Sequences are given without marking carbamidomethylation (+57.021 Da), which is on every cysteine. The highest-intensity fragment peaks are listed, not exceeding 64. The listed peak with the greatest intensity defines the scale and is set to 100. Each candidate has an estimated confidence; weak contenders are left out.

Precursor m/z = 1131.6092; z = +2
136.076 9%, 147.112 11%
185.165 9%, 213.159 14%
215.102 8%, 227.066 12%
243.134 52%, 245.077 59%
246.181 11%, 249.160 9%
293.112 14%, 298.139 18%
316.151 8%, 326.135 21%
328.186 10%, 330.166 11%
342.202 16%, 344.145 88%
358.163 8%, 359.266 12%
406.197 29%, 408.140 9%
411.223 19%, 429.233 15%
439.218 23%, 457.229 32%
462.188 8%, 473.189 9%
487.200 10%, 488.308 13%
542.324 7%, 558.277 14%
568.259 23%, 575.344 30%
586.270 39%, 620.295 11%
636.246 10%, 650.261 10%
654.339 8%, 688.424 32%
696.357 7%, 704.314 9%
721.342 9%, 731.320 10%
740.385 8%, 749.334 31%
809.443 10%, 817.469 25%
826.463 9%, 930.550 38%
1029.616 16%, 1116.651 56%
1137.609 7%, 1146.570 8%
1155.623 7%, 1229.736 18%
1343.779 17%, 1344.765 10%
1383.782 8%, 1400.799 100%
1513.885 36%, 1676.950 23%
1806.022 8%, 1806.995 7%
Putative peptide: EDVLEYIGNLSVLELSELVK - 99%
PTMs: none
Molecular formula: C102H168N22O35
Monoisotopic mass: 2261.2042 Da
Precursor error: -0.2 ppm
Cleavages seen: 18 of 19
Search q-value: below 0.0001
Protein's organism: Helicobacter cinaedi
Order taken from the database: E1-D2
Fragment matches:
136.076 9% = imm(Y), 147.112 11% = y1
185.165 9% = internal-VL-CO, 213.159 14% = internal-VL
215.102 8% = internal-DV, 227.066 12% = b2-H2O
243.134 52% = internal-LE, 245.077 59% = b2
246.181 11% = y2, 249.160 9% = n/a
293.112 14% = internal-EY, 298.139 18% = n/a
316.151 8% = a3, 326.135 21% = b3-H2O
328.186 10% = internal-DVL, 330.166 11% = internal-ELS
342.202 16% = internal-VLE, 344.145 88% = b3
358.163 8% = n/a, 359.266 12% = y3
406.197 29% = internal-LEY, 408.140 9% = n/a
411.223 19% = n/a, 429.233 15% = a4
439.218 23% = b4-H2O, 457.229 32% = b4
462.188 8% = n/a, 473.189 9% = n/a
487.200 10% = n/a, 488.308 13% = y4
542.324 7% = n/a, 558.277 14% = a5
568.259 23% = b5-H2O, 575.344 30% = y5
586.270 39% = b5, 620.295 11% = n/a
636.246 10% = n/a, 650.261 10% = n/a
654.339 8% = n/a, 688.424 32% = y6
696.357 7% = n/a, 704.314 9% = n/a
721.342 9% = a6, 731.320 10% = b6-H2O
740.385 8% = n/a, 749.334 31% = b6
809.443 10% = n/a, 817.469 25% = y7
826.463 9% = n/a, 930.550 38% = y8
1029.616 16% = y9, 1116.651 56% = y10
1137.609 7% = n/a, 1146.570 8% = b10
1155.623 7% = n/a, 1229.736 18% = y11
1343.779 17% = y12, 1344.765 10% = n/a
1383.782 8% = y13-NH3, 1400.799 100% = y13
1513.885 36% = y14, 1676.950 23% = y15
1806.022 8% = n/a, 1806.995 7% = n/a

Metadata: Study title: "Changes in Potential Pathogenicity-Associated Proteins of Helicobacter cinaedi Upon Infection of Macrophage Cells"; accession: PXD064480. Organism of origin: Helicobacter cinaedi CCUG 18818 = ATCC BAA-847. Protease for the digest: trypsin. Instrument of acquisition: Q Exactive HF.